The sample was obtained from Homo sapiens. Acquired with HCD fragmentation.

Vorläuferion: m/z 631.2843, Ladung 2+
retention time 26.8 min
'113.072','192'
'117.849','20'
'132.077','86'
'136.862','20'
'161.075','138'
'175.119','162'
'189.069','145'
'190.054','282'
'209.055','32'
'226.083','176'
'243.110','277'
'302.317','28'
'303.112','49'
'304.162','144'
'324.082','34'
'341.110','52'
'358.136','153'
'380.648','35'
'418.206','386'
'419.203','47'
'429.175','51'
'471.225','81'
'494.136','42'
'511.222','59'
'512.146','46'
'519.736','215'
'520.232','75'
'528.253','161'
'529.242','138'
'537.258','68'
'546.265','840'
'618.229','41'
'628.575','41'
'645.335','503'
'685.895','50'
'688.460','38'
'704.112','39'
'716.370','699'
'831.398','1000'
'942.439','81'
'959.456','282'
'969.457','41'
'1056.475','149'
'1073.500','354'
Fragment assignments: [(161.075, "a2"), (175.119, "y1"), (189.069, "b2"), (243.110, "NQ internal"), (303.112, "b3"), (304.162, "y2"), (358.136, "NQD internal"), (418.206, "y3"), (429.175, "NQDA internal"), (471.225, "y8-H2O²⁺"), (528.253, "y4-H2O"), (529.242, "y4-NH3"), (537.258, "y9²⁺"), (546.265, "y4"), (645.335, "y5"), (716.370, "y6"), (831.398, "y7"), (942.439, "y8-NH3"), (959.456, "y8"), (1056.475, "y9-NH3"), (1073.500, "y9")]
Possible peptides:
* GMNQDAVQNER - 0.99
Mass error: +1.9 ppm | Matched intensity: 78% | Protein: Photoreceptor-specific nuclear receptor (NR2E3, Q9Y5X4) | Species: Homo sapiens | Precursor neutral mass: 1260.554 Da | Stretches of unproven order: G1-M2